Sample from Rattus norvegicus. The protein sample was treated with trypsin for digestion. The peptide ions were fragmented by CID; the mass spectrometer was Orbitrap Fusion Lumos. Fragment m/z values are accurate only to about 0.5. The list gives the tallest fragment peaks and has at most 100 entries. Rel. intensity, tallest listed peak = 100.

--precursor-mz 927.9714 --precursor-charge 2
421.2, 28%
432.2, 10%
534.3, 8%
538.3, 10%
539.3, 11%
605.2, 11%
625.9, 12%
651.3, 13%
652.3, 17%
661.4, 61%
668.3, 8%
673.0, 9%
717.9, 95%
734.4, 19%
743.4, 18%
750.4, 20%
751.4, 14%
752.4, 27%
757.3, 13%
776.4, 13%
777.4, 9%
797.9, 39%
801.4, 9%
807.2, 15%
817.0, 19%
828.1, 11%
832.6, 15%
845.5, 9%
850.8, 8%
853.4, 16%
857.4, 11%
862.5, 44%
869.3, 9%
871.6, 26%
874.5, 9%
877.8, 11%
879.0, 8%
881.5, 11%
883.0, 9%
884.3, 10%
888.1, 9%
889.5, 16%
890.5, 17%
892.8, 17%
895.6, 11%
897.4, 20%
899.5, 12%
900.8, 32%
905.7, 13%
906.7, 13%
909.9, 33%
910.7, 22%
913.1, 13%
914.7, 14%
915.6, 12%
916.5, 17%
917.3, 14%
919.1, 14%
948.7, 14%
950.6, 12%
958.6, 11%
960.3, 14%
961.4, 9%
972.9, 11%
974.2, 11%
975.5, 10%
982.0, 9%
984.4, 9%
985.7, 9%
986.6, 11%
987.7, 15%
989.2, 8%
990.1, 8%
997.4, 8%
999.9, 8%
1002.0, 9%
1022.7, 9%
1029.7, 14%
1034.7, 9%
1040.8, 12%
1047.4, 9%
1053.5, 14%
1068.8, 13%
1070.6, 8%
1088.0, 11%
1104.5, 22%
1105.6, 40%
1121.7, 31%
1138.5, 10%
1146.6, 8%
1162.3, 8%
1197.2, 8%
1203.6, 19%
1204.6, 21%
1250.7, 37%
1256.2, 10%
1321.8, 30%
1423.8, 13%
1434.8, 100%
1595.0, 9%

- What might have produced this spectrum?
  [TMT6plex]-VATLEQSYEALC[Carbamidomethyl]EL
Match confidence: 0.99

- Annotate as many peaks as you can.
  y3 = 421.2, y4 = 534.3, y5 = 605.2, y6 = 734.4, b5 = 743.4, b6 = 871.6, y7 = 897.4, precursor-H2O 2+ = 919.1, b7 = 958.6, y8 = 984.4, b8 = 1121.7, b9 = 1250.7, b10 = 1321.8, b11 = 1434.8

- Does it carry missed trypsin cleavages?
  Count: 0.

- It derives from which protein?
  Spectrin beta chain, non-erythrocytic 2 (Sptbn2, Q9QWN8), residues 616 to 629.